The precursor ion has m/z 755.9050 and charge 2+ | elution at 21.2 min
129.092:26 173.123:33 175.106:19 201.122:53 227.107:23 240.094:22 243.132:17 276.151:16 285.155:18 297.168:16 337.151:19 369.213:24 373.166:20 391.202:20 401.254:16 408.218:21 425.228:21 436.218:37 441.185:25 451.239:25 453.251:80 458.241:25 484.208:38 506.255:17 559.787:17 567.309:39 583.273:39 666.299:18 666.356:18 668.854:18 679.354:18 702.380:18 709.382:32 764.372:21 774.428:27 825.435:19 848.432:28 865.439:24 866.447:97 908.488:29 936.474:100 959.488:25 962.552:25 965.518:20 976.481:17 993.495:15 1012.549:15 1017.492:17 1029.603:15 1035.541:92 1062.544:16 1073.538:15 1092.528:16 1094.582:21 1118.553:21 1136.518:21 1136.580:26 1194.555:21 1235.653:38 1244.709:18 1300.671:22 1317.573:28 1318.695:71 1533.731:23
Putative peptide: GPAQVPEEGAVTVTVG - confident
Calculated mass: 1509.7675 Da
Precursor error: +18.5 ppm
Share of listed intensity explained: 34%
Source protein: Leukosialin (SPN, P16150)
Location: 305-320
Organism: Homo sapiens
Observed mass: 1509.795 Da
Order not shown by the fragments: G1-V5, P6-E7, E8-G9, V15-G16
Annotated peaks:
129.092 26 none
173.123 33 none
175.106 19 y2
201.122 53 none
227.107 23 none
240.094 22 none
243.132 17 none
276.151 16 y3
285.155 18 none
297.168 16 none
337.151 19 b4-NH3
369.213 24 none
373.166 20 none
391.202 20 none
401.254 16 none
408.218 21 none
425.228 21 none
436.218 37 b5-NH3
441.185 25 none
451.239 25 none
453.251 80 b5
458.241 25 none
484.208 38 PEEGA internal
506.255 17 none
559.787 17 none
567.309 39 none
583.273 39 none
666.299 18 none
666.356 18 none
668.854 18 none
679.354 18 b7
702.380 18 none
709.382 32 none
764.372 21 none
774.428 27 none
825.435 19 none
848.432 28 none
865.439 24 b9
866.447 97 none
908.488 29 none
936.474 100 b10
959.488 25 none
962.552 25 none
965.518 20 none
976.481 17 none
993.495 15 none
1012.549 15 none
1017.492 17 b11-H2O
1029.603 15 none
1035.541 92 b11
1062.544 16 none
1073.538 15 none
1092.528 16 none
1094.582 21 none
1118.553 21 b12-H2O
1136.518 21 none
1136.580 26 b12
1194.555 21 none
1235.653 38 b13
1244.709 18 none
1300.671 22 none
1317.573 28 none
1318.695 71 b14-H2O
1533.731 23 none

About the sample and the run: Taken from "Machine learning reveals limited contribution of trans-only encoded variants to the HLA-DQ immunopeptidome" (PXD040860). Species: Homo sapiens. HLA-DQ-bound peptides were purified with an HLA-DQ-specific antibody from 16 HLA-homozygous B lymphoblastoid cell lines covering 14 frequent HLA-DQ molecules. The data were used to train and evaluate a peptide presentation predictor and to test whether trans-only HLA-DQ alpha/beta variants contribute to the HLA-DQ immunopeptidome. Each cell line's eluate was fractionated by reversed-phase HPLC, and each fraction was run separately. Sample conditions: run type: fraction series; strain: IHW09075; material: HLA-homozygous B lymphoblastoid cells; medium: RPMI with 15% fetal bovine serum and sodium pyruvate; extract: HLA-DQ-bound peptides (SPVL3 antibody affinity eluate); fraction: RP-HPLC fraction 20. There was no protease digestion in this experiment. For these measurements the instrument was TripleTOF 5600.